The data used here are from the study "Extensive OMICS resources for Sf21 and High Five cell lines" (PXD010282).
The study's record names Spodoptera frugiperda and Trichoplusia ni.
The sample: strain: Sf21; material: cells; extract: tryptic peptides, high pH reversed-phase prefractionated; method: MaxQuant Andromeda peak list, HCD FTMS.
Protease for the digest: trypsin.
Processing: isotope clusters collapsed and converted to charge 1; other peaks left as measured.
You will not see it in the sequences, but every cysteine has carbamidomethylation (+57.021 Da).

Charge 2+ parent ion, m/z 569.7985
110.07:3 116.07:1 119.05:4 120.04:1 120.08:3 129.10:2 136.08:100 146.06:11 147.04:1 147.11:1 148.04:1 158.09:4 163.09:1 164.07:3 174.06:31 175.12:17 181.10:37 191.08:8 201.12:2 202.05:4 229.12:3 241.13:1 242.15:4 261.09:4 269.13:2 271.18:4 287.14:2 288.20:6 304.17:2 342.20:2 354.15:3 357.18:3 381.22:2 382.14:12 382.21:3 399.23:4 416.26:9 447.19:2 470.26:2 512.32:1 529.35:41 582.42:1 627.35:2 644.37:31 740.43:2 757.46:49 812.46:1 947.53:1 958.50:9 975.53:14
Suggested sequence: YW(+31.99)LDIQLR
Probability: 0.90
Formula: C53H79N13O15
Calculated monoisotopic mass: 1137.5819 Da
Precursor error: +0.5 ppm
Bonds covered: 7 of 7
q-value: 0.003
Precursor neutral mass: 1137.582 Da
Fragment assignments: immonium Y = 136.08, y1-17 = 158.09, y1 = 175.12, LD-28 internal = 201.12, LD internal = 229.12, IQ internal = 242.15, y2-17 = 271.18, y2 = 288.20, LDI internal = 342.20, a2 = 354.15, DIQ internal = 357.18, b2 = 382.14, y3-17 = 399.23, y3 = 416.26, W(+31.99)LD internal = 447.19, LDIQ internal = 470.26, y4-17 = 512.32, y4 = 529.35, y5-17 = 627.35, y5 = 644.37, y6-17 = 740.43, y6 = 757.46, y7-17 = 958.50, y7 = 975.53